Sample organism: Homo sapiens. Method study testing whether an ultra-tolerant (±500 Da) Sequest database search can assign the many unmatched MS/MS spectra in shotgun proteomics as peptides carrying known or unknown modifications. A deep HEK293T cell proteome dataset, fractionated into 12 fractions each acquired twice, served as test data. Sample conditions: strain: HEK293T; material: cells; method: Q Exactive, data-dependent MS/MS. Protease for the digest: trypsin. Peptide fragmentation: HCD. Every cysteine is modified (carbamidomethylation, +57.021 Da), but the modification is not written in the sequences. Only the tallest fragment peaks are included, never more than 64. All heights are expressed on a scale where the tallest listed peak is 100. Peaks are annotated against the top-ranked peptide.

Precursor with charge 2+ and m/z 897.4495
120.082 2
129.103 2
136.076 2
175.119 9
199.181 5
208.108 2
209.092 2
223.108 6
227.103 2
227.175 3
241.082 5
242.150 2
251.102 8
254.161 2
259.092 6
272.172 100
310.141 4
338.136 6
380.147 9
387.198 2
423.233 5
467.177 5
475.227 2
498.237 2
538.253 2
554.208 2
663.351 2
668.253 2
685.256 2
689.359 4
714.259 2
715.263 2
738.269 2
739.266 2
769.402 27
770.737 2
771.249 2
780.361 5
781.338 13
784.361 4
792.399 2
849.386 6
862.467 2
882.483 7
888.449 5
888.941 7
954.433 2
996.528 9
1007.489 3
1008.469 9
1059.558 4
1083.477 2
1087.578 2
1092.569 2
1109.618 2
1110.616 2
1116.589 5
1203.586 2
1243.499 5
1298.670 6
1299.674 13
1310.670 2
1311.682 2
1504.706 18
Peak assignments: 175.119: y1, 208.108: b2-H2O, 209.092: b2-NH3, 227.103: PE internal, 241.082: EE-H2O internal, 254.161: y2-H2O, 259.092: EE internal, 272.172: y2, 338.136: b3-NH3, 387.198: y3, 467.177: b4-NH3, 498.237: PVWD internal, 554.208: b5-NH3, 668.253: b6-NH3, 769.402: y6, 780.361: b7-H2O, 781.338: b7-NH3, 882.483: y7, 888.449: precursor-H2O²⁺, 888.941: precursor-NH3²⁺, 996.528: y8, 1007.489: b9-H2O, 1008.469: b9-NH3, 1109.618: y9, 1110.616: y9 iso1, 1504.706: b13-H2O
Possible sequences:
- QPEESNLNLPVWDPR, highly likely
Formula: C79H120N22O26; Calculated mass: 1792.8744 Da; Mass error: +5.6 ppm; Share of listed intensity explained: 66%; Bonds covered: 7 of 14; Taxon: Homo sapiens; Measured neutral mass: 1792.884 Da